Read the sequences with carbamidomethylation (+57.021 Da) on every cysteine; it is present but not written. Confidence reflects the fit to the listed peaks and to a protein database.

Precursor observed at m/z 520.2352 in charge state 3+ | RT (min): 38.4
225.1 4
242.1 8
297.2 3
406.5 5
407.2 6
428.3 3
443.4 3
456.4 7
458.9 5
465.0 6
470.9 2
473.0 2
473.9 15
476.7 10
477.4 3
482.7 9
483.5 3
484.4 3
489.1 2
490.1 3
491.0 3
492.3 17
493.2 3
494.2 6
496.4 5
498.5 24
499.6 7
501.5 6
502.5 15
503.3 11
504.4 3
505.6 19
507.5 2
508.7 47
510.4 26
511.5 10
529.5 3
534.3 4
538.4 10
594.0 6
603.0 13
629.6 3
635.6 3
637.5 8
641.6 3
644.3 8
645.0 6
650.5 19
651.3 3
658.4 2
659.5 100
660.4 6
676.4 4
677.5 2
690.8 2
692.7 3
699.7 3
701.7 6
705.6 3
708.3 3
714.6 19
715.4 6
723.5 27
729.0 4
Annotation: 492.3 [y4] | 676.4 [y6] | 538.4 [y9++] | 603.0 [y10++] | 659.5 [y11++] | 723.5 [y12++] | 242.1 [b2] | 650.5 [y11-H2O++] | 493.2 [y4 isotope] | 677.5 [y6 isotope]
Match: LQLEETMPSPYGR + a calcium ion in place of two protons (+37.947 Da) (site open) - 90%
Protein match: DNA topoisomerase 2-beta (TOP2B, Q02880)
Protein positions: 1228-1240
Taxon: Homo sapiens

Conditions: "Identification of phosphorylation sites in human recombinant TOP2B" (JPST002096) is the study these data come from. Sample source (organism): Homo sapiens. Experimental condition: strain: HEK293 (protein source); material: recombinant deubiquitinated TOP2B protein, gel band; method: nano C18 LC-MS/MS, LTQ-Orbitrap Velos Pro, CID top-10. Enzymatic digestion was performed using trypsin. Precursor fragmentation: CID. MS2 resolution: low (0.5 m/z tolerance).